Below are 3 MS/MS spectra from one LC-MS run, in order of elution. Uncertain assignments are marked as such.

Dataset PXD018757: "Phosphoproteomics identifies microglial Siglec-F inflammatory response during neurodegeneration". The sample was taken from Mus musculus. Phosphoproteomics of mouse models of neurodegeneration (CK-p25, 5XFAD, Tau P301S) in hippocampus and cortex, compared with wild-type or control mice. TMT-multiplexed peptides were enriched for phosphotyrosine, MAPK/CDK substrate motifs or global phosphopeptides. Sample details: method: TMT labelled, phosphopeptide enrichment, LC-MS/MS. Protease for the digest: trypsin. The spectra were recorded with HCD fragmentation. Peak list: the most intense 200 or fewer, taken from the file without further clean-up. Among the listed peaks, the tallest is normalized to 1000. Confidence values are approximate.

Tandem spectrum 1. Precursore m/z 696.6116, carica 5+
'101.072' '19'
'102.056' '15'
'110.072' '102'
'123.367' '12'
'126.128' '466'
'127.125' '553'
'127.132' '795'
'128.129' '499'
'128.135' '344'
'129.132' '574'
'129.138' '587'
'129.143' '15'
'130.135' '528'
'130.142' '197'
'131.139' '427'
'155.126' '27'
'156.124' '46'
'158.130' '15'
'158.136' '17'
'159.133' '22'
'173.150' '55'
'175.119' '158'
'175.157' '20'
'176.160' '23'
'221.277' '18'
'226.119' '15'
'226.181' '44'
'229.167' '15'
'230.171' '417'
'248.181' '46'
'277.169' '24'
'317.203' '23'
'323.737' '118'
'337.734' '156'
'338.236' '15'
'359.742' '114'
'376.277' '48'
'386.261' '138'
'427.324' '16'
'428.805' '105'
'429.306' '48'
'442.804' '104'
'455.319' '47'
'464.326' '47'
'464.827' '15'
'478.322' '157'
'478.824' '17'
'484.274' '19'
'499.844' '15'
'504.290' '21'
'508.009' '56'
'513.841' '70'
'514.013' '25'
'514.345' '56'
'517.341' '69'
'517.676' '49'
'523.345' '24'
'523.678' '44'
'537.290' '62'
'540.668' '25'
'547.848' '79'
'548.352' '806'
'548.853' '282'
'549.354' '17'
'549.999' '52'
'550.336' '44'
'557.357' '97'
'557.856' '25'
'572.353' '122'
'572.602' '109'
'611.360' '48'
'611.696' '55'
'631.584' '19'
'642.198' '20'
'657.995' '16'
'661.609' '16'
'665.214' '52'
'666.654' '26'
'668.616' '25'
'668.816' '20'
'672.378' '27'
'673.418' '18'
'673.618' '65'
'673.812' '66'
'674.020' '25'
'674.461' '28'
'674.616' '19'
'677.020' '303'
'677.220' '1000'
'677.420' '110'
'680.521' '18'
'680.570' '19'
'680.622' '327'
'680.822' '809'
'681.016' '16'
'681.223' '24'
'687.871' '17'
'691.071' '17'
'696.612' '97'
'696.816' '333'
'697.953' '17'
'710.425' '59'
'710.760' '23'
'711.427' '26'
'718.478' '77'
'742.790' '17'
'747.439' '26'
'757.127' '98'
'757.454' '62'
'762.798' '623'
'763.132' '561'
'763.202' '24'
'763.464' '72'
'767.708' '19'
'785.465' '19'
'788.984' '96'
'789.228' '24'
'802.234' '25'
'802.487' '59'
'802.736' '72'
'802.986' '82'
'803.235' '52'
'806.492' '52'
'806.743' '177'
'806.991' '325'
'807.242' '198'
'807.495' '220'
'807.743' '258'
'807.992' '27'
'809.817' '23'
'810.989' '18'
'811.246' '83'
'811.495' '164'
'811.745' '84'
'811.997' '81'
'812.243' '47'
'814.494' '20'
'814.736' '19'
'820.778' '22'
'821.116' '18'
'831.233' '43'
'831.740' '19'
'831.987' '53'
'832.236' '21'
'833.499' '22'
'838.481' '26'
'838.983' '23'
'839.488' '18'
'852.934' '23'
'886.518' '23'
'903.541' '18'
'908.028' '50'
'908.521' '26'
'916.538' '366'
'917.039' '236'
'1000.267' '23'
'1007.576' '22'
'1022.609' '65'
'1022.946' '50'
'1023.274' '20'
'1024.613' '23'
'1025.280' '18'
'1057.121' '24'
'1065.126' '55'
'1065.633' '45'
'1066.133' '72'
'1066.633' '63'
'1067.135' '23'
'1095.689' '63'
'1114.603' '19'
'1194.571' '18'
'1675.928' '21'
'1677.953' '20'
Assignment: [+229.1629]-SK[+229.1629]PLAAS[+79.9663]PK[+229.1629]PGALK[+229.1629]ESSDK[+229.1629]VSR
Conf.: 99%
Other contenders: none found
Modified residues: a TMT 6/10/11-plex tag on the N-terminus, a TMT 6/10/11-plex tag on K2, phosphorylation on S7, a TMT 6/10/11-plex tag on K9, a TMT 6/10/11-plex tag on K14 and a TMT 6/10/11-plex tag on K19 | Intensity explained: 63% | Protein: Microtubule-associated protein 1B (Map1b, P14873) | Location: 2261-2282 | Protein's organism: Mus musculus
Fragment annotation:
ion	m/z
parent-H3PO4^5 13C	677.220
b7-H3PO4++	548.352
reporter	127.132
y15+++	762.798
reporter	129.138
reporter	129.132
y15+++ 13C	763.132
reporter	127.125
reporter	130.135
reporter	128.129
reporter	126.128
reporter	131.139
tag ion	230.171
y13++	916.538
reporter	128.135
parent^5 13C	696.816
parent-H3PO4^5	677.020
b7-H3PO4++ 13C	548.853
y13++ 13C	917.039
reporter	130.142
y1+	175.119
b5++	478.322
b2++	337.734
b3++	386.261
y4++	359.742
parent-H3PO4^5 13C2	677.420
b4++	442.804
parent^5	696.612
y4+	718.478
y15+++ 13C2	763.464
b6++	513.841
b7-H3PO4+	1095.689
b6++ 13C	514.345
y13+++ 13C	611.696
b9+++	549.999
y13-NH3++	908.028
y13+++	611.360
b9+++ 13C	550.336
b2+	674.461
y9++	747.439
b1+	317.203
y7+	1007.576
y5+	833.499
y7++	504.290
b7-H3PO4++ 13C2	549.354
b5++ 13C	478.824
reporter	129.143
imm(E)	102.056
internal-PGA	226.119
b2++ 13C	338.236

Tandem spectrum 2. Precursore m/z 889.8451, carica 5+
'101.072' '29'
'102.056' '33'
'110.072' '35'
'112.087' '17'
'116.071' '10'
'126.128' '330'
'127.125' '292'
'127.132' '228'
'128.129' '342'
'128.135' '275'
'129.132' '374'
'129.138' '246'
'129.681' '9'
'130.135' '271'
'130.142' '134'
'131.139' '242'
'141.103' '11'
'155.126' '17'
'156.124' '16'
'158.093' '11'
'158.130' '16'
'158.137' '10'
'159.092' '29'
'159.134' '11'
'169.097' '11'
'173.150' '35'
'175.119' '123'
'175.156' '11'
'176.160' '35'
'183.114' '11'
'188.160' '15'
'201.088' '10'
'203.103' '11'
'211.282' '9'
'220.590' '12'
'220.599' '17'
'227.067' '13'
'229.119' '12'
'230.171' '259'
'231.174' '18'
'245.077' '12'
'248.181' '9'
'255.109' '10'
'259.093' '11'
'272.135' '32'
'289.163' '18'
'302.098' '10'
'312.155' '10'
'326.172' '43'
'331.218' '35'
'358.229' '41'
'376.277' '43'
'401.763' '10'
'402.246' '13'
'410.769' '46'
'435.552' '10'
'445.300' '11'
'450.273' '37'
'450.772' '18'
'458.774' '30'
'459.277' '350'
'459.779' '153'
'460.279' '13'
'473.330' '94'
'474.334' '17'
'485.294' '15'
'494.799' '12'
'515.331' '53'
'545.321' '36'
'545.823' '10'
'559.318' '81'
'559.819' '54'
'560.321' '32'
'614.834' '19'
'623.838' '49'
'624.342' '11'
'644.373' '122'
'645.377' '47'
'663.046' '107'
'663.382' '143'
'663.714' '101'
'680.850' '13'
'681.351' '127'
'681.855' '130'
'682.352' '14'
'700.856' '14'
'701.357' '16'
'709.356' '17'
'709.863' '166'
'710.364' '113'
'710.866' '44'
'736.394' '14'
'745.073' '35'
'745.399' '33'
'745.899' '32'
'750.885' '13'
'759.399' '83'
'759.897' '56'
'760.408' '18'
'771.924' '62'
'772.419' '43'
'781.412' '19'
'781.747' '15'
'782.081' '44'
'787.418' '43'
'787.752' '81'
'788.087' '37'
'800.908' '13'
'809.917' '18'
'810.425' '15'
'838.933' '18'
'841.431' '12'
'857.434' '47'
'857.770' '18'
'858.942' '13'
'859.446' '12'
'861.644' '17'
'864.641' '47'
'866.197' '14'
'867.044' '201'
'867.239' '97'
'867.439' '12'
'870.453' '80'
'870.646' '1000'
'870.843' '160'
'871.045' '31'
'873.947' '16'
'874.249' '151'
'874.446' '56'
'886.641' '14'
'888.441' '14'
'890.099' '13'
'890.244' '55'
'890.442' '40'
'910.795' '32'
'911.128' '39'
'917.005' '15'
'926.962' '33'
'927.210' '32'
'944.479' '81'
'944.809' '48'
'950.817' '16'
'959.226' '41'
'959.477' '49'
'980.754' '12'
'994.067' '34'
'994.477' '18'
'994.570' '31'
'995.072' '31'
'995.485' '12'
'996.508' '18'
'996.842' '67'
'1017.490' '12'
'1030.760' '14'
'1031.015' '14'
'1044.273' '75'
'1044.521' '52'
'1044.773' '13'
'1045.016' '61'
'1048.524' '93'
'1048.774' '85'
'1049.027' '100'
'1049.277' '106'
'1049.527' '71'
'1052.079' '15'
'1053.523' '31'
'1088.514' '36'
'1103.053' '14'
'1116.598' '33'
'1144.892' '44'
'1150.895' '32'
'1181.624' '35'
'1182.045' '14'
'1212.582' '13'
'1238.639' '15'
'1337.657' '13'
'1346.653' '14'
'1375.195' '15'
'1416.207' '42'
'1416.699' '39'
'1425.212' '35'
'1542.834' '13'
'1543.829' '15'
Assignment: [+229.1629]-QK[+229.1629]SDAEEDGVTGS[+79.9663]QDEEDSK[+229.1629]PK[+229.1629]AEEDEILNR
Conf.: 70%
Other contenders: [+229.1629]-QK[+229.1629]SDAEEDGVT[+79.9663]GSQDEEDSK[+229.1629]PK[+229.1629]AEEDEILNR (25%)
The doubt is over which residue is modified.
Protein: Calnexin (Canx, P35564) | Location: 551-581 | Protein's organism: Mus musculus
Fragment annotation for the first candidate:
ion	m/z
reporter	129.132
b4++	459.277
reporter	128.129
reporter	126.128
reporter	127.125
reporter	128.135
reporter	130.135
tag ion	230.171
reporter	129.138
reporter	131.139
reporter	127.132
b9++	709.863
b4++ 13C	459.779
y13+++ 13C	663.382
reporter	130.142
b8++ 13C	681.855
b8++	681.351
y1+	175.119
y5+	644.373
b9++ 13C	710.364
y13+++	663.046
y13+++ 13C2	663.714
y6+	759.399
y16+++ 13C	787.752
b6++	559.318
y11++	771.924
b6++ 13C	559.819
y4+	515.331
b7++	623.838
y5+ 13C	645.377
b9++ 13C2	710.866
y11++ 13C	772.419
y16+++	787.418
b1+	358.229
y16+++ 13C2	788.087
b4-H2O++	450.273
y9+	1088.514
y13++	994.067
imm(E)	102.056
y2-NH3+	272.135
internal-K[+229.1629]SD	560.321
y13++ 13C2	995.072
y13++ 13C	994.570
imm(Q)	101.072
b7-H2O++	614.834
tag ion 13C	231.174
b11++	809.917
b4-H2O++ 13C	450.772
y2+	289.163
b15-H3PO4++	994.477
y6+ 13C	760.408
imm(R-NH3)	112.087
b9-H2O++ 13C	701.357
b11++ 13C	810.425
y11+ 13C	1543.829
b8++ 13C2	682.352
b9-H2O++	700.856
b11-H2O++	800.908
y3+	402.246
b10-NH3++	750.885
y11+	1542.834
b4++ 13C2	460.279
y8+	1017.490
b5++	494.799
b7++ 13C	624.342
y1-NH3+	158.093
b3++	401.763
internal-EDG	302.098

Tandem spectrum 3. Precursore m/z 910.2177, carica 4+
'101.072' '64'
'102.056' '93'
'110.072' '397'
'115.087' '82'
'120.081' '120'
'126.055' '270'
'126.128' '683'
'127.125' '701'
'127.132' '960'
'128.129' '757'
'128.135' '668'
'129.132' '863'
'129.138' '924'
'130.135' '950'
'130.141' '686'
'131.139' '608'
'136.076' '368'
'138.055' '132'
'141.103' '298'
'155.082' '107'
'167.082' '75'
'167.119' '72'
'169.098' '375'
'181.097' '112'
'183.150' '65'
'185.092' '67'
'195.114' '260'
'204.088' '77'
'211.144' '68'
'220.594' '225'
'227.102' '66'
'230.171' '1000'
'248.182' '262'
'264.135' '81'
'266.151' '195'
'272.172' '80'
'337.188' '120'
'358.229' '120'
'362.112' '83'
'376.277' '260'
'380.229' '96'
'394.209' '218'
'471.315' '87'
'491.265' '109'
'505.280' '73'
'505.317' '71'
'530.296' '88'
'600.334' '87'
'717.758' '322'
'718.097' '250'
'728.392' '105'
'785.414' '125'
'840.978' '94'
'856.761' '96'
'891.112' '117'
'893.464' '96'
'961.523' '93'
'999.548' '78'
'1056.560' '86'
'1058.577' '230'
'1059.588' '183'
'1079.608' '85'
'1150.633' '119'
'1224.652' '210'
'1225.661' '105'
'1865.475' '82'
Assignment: [+229.1629]-NQQQGLTGPAPPPAQPPAAPAPPS[+79.9663]PPFGFQLPR
Conf.: 90%
Other contenders: none found
Modified residues: a TMT 6/10/11-plex tag on the N-terminus and phosphorylation on S24 | Intensity explained: 62% | Protein: mRNA decay activator protein ZFP36L2 (Zfp36l2, P23949) | Location: 393-425 | Protein's organism: Mus musculus
Fragment annotation:
ion	m/z
tag ion	230.171
reporter	127.132
reporter	130.135
reporter	129.138
reporter	129.132
reporter	128.129
reporter	127.125
reporter	130.141
reporter	126.128
reporter	128.135
reporter	131.139
y9+	1058.577
b10+	1224.652
y9+ 13C	1059.588
b5+	785.414
imm(F)	120.081
b4+	728.392
b10+ 13C	1225.661
y8+	961.523
b3+	600.334
b8+	1056.560
y2+	272.172
b7+	999.548
imm(Q)	101.072